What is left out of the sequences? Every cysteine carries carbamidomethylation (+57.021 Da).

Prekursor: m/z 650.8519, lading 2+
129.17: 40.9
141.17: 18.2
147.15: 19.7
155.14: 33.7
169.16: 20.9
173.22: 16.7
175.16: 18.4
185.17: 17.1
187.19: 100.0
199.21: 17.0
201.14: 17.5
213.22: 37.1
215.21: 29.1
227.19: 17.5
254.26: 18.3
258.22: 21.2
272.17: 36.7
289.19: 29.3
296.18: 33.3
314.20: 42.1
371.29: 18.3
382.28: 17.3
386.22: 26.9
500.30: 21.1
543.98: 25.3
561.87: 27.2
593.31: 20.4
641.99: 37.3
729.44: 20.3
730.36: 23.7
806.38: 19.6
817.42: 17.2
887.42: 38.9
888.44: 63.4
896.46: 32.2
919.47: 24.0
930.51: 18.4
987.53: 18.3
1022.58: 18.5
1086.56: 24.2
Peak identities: 147.15 (y1) | 593.31 (y5) | 730.36 (y6) | 817.42 (y7) | 930.51 (y8) | 1086.56 (y10) | 543.98 (y10++) | 215.21 (b2) | 272.17 (b3) | 371.29 (b4) | 129.17 (y1-H2O) | 254.26 (b3-H2O) | 187.19 (a2) | 641.99 (precursor-H2O++)
Ranking:
- TIGVISHVEAM(ox)K (confident)
Modified residues: oxidation on M11
Molecular formula: C56H97N15O18S
Calculated mass: 1299.6857 Da
Error: +2.7 ppm
Intensity explained: 39%
Neutral mass: 1299.689 Da

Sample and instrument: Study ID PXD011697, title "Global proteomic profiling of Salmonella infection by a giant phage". The sample is from Salmonella phage SPN3US. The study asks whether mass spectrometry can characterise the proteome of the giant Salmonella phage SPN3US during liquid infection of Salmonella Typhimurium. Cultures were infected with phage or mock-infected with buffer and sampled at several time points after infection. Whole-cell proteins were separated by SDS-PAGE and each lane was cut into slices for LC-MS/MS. Experimental condition: material: cells; medium: M9CA medium with glucose. The proteins underwent trypsin digestion. The experiment used Orbitrap Fusion Lumos as its mass spectrometer. Fragment m/z values are accurate only to about 0.5.